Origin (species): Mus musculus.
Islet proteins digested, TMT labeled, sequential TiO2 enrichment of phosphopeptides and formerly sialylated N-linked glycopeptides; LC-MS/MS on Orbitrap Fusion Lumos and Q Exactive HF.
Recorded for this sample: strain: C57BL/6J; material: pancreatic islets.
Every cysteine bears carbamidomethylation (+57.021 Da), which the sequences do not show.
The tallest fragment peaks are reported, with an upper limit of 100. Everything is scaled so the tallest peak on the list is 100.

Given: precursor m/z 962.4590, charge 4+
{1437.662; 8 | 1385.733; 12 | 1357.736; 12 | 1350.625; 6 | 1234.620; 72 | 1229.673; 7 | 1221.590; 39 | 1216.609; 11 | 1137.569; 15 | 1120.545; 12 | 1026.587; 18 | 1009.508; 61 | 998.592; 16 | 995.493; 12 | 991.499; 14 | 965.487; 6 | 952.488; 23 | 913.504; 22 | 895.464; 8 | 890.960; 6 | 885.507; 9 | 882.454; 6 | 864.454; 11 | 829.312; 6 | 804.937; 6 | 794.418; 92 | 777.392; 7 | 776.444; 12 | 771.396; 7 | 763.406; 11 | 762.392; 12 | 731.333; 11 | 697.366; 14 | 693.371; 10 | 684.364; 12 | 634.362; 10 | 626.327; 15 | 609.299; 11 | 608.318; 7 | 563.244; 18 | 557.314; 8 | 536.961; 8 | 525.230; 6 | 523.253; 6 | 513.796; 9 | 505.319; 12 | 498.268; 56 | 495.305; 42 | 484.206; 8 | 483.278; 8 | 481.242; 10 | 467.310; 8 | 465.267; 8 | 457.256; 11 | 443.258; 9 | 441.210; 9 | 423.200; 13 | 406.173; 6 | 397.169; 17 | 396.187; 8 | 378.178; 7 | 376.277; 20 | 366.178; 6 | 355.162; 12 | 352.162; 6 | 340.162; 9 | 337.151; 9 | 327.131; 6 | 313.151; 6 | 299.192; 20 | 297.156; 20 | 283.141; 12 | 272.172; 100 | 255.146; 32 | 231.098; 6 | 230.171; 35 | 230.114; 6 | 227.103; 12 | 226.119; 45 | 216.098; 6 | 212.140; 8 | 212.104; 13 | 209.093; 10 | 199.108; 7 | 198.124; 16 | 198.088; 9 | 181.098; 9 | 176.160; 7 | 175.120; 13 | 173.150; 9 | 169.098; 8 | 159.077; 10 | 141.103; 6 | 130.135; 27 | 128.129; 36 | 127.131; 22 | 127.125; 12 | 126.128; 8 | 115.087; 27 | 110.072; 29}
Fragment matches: nothing assigned
Sequences that fit: no confident match